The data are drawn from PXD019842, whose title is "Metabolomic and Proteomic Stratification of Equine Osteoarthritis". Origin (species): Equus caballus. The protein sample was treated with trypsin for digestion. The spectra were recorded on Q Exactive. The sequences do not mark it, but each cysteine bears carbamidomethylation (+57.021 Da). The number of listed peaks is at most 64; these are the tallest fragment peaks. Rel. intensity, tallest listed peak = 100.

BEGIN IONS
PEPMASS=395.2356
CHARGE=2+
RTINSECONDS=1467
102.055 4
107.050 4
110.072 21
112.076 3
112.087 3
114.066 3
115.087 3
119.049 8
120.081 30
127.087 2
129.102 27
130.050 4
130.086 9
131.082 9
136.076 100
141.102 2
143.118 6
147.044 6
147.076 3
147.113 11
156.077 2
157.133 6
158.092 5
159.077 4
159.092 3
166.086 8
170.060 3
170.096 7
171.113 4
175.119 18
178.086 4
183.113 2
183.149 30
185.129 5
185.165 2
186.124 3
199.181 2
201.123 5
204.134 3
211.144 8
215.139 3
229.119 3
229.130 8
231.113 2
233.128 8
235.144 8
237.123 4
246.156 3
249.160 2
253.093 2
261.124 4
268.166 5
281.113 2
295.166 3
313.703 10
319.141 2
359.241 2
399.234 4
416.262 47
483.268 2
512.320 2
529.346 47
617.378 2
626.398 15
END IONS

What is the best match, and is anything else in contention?
  YPLGLAR (0.99)

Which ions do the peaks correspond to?
immonium R-NH3 = 112.087, immonium Y = 136.076, int LG-CO = 143.118, int LA-CO = 157.133, y1-NH3 = 158.092, int LG = 171.113, y1 = 175.119, int PL-CO = 183.149, int LA = 185.129, int PL = 211.144, y2-NH3 = 229.130, a2 = 233.128, y2 = 246.156, b2 = 261.124, int PLG = 268.166, y6^2 = 313.703, y3 = 359.241, y4-NH3 = 399.234, y4 = 416.262, y5-NH3 = 512.320, y5 = 529.346, y6 = 626.398

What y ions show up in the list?
y1, y2, y3, y4, y5 and y6.